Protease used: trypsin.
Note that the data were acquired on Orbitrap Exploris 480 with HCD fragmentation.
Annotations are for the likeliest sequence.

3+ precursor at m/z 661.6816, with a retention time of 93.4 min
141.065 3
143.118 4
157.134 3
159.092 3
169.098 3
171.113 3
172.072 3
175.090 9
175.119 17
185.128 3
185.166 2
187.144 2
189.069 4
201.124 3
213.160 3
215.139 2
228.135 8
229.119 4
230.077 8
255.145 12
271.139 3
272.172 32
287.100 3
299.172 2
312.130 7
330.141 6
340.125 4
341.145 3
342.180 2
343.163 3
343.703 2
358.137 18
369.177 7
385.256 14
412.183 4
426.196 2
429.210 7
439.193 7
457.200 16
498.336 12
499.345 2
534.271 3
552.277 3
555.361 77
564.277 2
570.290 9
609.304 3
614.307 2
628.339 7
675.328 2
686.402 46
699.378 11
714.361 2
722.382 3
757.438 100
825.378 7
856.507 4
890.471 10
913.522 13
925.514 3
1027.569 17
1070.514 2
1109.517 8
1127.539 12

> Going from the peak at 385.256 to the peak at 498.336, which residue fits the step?
That is a gap of 113.080, so it matches leucine or isoleucine (L/I) (residue mass 113.084).

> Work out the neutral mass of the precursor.
1982.023 Da = 3 × (m/z − 1.00728).

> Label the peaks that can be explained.
175.119 -> y1+ +R; 272.172 -> y2+ +P; 385.256 -> y3+ +I; 498.336 -> y4+ +L; 555.361 -> y5+ +G; 686.402 -> y6+ +M; 343.703 -> y6++; 757.438 -> y7+ +A; 856.507 -> y8+ +V; 913.522 -> y9+ +G; 1027.569 -> y10+ +N; 230.077 -> b3+ +GGD; 287.100 -> b4+ +G; 358.137 -> b5+ +A; 457.200 -> b6+ +V; 570.290 -> b7+ +I; 1070.514 -> b12+; 1127.539 -> b13+ +G; 255.145 -> y2-NH3+; 340.125 -> b5-H2O+; 439.193 -> b6-H2O+; 552.277 -> b7-H2O+; 825.378 -> b10-H2O+; 1109.517 -> b13-H2O+; 330.141 -> a5+; 429.210 -> a6+; 143.118 -> int. AV-CO; 171.113 -> int. AV; 172.072 -> int. NG; 185.166 -> int. VI-CO; 187.144 -> int. TI-CO; 189.069 -> int. MG; 201.124 -> int. ID-CO; 213.160 -> int. VI; 215.139 -> int. TI; 228.135 -> int. IN; 229.119 -> int. ID; 271.139 -> int. NGV; 342.180 -> int. NGVA; 343.163 -> int. DGAV

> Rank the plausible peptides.
GGDGAVIDGTINGVAMGLIPR, confident

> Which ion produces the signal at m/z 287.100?
Identity of m/z 287.100: b4+ - the first 4 residues (GGDG), charge 1+.

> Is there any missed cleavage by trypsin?
The peptide contains none.